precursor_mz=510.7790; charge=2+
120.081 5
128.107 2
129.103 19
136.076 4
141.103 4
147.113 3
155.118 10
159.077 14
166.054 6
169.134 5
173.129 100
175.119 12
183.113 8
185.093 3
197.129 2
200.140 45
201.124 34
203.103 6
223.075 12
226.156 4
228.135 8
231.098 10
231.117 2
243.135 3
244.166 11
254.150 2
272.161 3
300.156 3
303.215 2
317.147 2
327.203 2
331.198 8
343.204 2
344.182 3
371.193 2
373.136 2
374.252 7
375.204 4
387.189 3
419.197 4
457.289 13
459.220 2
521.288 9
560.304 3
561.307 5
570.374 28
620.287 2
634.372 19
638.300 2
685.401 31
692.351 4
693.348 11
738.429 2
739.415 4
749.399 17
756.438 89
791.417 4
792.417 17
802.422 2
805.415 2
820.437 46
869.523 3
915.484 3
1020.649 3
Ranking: {"SLADIM(+15.99)AKR": "99%"}
Modifications: oxidation on M6
Calculated mass: 1019.5434 Da
Mass error: +0.1 ppm
Explained intensity: 64%
Bonds covered: 7 of 8
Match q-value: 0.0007
Precursor neutral mass: 1019.543 Da
Stretches of unproven order: S1-L2
Peak annotations: 173.129 a2, 756.438 y7-CH4SO, 820.437 y7, 201.124 b2, 685.401 y6-CH4SO, 570.374 y5-CH4SO, 634.372 y5, 749.399 y6, 457.289 y4-CH4SO, 175.119 y1, 244.166 a3, 521.288 y4, 183.113 b2-H2O, 374.252 y3, 375.204 y6++, 272.161 b3, 387.189 b4, 300.156 int. LAD, 869.523 y8-CH4SO, 802.422 y7-H2O, 343.204 y6-CH4SO++, 303.215 y2, 254.150 b3-H2O

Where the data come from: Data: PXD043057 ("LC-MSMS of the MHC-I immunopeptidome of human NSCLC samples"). The material is from Homo sapiens. Recorded for this sample: material: lung tumor tissue; clinical group: non-small cell lung carcinoma; extract: MHC class I immunoprecipitation (W6/32), eluted peptides. The samples were not digested with a protease. Instrument of acquisition: orbitrap.